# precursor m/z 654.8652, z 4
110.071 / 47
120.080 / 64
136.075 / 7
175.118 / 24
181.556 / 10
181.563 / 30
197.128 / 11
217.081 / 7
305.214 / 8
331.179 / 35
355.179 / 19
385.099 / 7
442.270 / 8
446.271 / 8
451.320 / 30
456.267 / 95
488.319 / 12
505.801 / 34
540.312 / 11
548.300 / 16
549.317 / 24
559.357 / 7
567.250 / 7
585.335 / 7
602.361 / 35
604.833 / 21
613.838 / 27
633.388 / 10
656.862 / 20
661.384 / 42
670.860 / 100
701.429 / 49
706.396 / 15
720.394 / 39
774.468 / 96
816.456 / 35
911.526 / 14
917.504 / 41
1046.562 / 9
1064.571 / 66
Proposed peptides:
1) (tmtpro)-ENILHVSENVIFTDVNSILR	very high, 99%
Elemental formula: C110[13C]7H191N29[15N]2O36; Calculated monoisotopic mass: 2615.4244 Da; Intensity explained: 82%; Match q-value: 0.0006; Precursor neutral mass: 2615.432 Da
Annotation:
| m/z | ion |
|---|---|
| 175.118 | y1 +R |
| 488.319 | y4 +SIL |
| 602.361 | y5 +N |
| 701.429 | y6 +V |
| 816.456 | y7 +D |
| 917.504 | y8 +T |
| 1064.571 | y9 +F |
| 548.300 | b2 +(tmtpro)-EN |
| 661.384 | b3 +I |
| 774.468 | b4 +L |
| 911.526 | b5 +H |
| 456.267 | b5++ |
| 505.801 | b6++ +V |
| 549.317 | b7++ +S |
| 613.838 | b8++ +E |
| 670.860 | b9++ +N |
| 720.394 | b10++ +V |
| 585.335 | y5-NH3 |
| 1046.562 | y9-H2O |
| 540.312 | b7-H2O++ |
| 604.833 | b8-H2O++ |
| 633.388 | a3 |
| 217.081 | int(SE) |
| 110.071 | H immonium |
| 120.080 | F immonium |
| 305.214 | whole tag |

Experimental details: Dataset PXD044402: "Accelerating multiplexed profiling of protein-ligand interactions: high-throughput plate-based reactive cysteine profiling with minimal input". The sample under study is from Homo sapiens. Sample conditions: strain: HEK293T; material: cell lysate; extract: DBIA-labelled cysteine peptides, streptavidin enrichment. Enzyme: trypsin. Instrument and fragmentation method: Orbitrap Eclipse, HCD.